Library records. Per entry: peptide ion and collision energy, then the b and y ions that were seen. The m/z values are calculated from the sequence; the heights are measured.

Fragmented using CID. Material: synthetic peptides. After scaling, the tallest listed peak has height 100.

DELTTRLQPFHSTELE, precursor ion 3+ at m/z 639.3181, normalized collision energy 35
(245.077, 17) b(2) / (261.145, 6) y(2) / (358.161, 9) b(3) /
(415.224, 3) b(7) 2+ / (459.209, 5) b(4) / (479.254, 27) b(8) 2+ /
(480.227, 12) y(8) 2+ / (544.256, 3) y(9) 2+ / (578.267, 2) y(5) /
(600.798, 9) y(10) 2+ / (601.314, 6) b(10) 2+ / (669.844, 3) b(11) 2+ /
(678.849, 3) y(11) 2+ / (713.360, 5) b(12) 2+ / (716.357, 6) b(6) /
(729.373, 23) y(12) 2+ / (763.884, 6) b(13) 2+ / (779.897, 39) y(13) 2+ /
(828.405, 100) b(14) 2+ / (829.441, 19) b(7) / (836.439, 98) y(14) 2+ /
(884.947, 95) b(15) 2+ / (957.500, 6) b(8) / (959.447, 34) y(8)

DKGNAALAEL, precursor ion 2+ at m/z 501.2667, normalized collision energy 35
(243.619, 43) b(5) 2+ / (244.129, 8) b(2) / (261.145, 23) y(2) /
(332.182, 37) y(3) / (335.680, 2) b(7) 2+ / (371.198, 14) b(8) 2+ /
(415.194, 12) b(4) / (435.719, 91) b(9) 2+ / (443.753, 6) y(9) 2+ /
(445.266, 27) y(4) / (486.231, 23) b(5) / (516.303, 18) y(5) /
(557.268, 38) b(6) / (587.340, 12) y(6) / (670.352, 94) b(7) /
(741.389, 89) b(8) / (758.404, 12) y(8) / (870.432, 100) b(9)

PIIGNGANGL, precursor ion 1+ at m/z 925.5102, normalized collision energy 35
(374.203, 2) y(4) / (381.250, 4) b(4) / (431.225, 3) y(5) /
(495.293, 19) b(5) / (545.268, 14) y(6) / (552.314, 1) b(6) /
(602.289, 47) y(7) / (623.351, 36) b(7) / (715.373, 100) y(8) /
(737.394, 74) b(8) / (794.416, 32) b(9) / (828.457, 7) y(9)

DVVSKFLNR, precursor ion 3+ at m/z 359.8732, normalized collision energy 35
(175.119, 2) y(1) / (215.103, 12) b(2) / (289.162, 1) y(2) /
(314.171, 2) b(3) / (382.724, 8) y(6) 2+ / (402.246, 4) y(3) /
(432.259, 100) y(7) 2+

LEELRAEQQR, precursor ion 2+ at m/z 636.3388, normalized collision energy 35
(243.134, 7) b(2) / (303.178, 2) y(2) / (372.177, 6) b(3) /
(394.212, 2) y(6) 2+ / (421.224, 1) b(7) 2+ / (431.236, 27) y(3) /
(450.754, 100) y(7) 2+ / (485.261, 3) b(4) / (515.275, 78) y(8) 2+ /
(549.283, 2) b(9) 2+ / (560.279, 9) y(4) / (579.797, 5) y(9) 2+ /
(631.316, 7) y(5) / (641.362, 3) b(5) / (712.399, 4) b(6) /
(841.441, 30) b(7) / (969.500, 13) b(8) / (1097.559, 14) b(9)